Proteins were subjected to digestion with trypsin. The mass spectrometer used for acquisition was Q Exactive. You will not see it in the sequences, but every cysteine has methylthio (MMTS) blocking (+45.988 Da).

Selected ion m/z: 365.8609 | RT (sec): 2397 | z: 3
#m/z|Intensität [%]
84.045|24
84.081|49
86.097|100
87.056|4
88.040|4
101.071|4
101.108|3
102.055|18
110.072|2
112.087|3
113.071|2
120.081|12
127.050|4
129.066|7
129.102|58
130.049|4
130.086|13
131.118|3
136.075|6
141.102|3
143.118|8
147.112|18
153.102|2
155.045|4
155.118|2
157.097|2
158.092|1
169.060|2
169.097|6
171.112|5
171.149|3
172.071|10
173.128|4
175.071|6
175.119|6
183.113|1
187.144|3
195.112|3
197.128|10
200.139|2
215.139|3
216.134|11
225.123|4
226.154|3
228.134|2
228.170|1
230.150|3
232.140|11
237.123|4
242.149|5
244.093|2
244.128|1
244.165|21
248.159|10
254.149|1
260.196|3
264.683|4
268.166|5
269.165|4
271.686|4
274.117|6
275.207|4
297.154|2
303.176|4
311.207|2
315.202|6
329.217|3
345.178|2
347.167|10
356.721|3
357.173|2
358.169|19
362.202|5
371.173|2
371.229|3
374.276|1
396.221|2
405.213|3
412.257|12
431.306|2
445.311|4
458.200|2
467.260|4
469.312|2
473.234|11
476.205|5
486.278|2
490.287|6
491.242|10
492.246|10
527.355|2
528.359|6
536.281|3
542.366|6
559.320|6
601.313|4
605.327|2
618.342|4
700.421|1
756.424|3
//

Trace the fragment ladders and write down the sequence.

A neutral mass of 1094.561 Da follows from the precursor at m/z 365.8609 with charge 3+.

From a start of water plus a proton (19.018), the y ions read from the C-terminal end:
y1 147.112: +128.094 = K
y2 248.159: +101.047 = T
y3 362.202: +114.043 = N
y4 491.242: +129.040 = E
Subtracting the last y ion from MH+: 604.33 = residues left unassigned

b ladder from the N-terminus, baseline proton = 1.007:
b? 405.213: +404.206 = residues left unassigned
b? 492.246: +87.033 = S
b? 605.327: +113.081 = L/I

Together the steps give <gap 404.206>SLENTK, with each open stretch written as its mass. L stands for leucine or isoleucine, which have the same mass.

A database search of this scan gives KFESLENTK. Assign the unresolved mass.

The gap of 404.206 is KFE, calculated 404.206.
Its calculated mass is 1094.561 Da, and the precursor gives 1094.561.

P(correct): 99%
Labelled peaks: 84.045 = immonium E-H2O, 84.081 = immonium K-NH3, 86.097 = immonium L/I, 87.056 = immonium N, 101.108 = a1, 102.055 = immonium E, 120.081 = immonium F, 129.102 = y1-H2O, 130.086 = y1-NH3, 147.112 = y1, 230.150 = y2-H2O, 237.123 = y4-H2O²⁺, 248.159 = y2, 345.178 = y3-NH3, 357.173 = int. LEN, 362.202 = y3, 405.213 = b3, 473.234 = y4-H2O, 491.242 = y4, 492.246 = b4, 605.327 = b5